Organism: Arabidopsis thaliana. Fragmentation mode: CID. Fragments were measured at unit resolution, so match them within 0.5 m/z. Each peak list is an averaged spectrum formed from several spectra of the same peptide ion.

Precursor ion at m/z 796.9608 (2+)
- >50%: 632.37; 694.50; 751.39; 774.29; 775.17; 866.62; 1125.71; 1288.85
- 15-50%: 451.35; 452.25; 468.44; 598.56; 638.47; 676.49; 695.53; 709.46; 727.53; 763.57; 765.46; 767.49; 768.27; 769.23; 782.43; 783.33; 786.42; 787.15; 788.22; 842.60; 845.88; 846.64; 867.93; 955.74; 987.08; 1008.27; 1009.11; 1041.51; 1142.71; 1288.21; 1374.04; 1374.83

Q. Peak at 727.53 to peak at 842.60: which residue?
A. The gap amounts to 115.07; the matching residue is aspartate (D) at residue mass 115.03.

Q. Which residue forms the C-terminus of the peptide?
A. Lysine, symbol K.

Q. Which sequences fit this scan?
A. {"[iTRAQ8plex]-YGLIDEFK[iTRAQ8plex]": "99%"}

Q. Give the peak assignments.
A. 451.35 = y1, 598.56 = y2, 727.53 = y3, 842.60 = y4, 955.74 = y5, 1125.71 = y7, 468.44 = b1, 638.47 = b3, 866.62 = b5, 1142.71 = b7, 709.46 = y3-H2O, 788.22 = p-H2O²⁺

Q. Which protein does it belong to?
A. Xylose isomerase (XYLA, Q9FKK7), residues 298 to 305.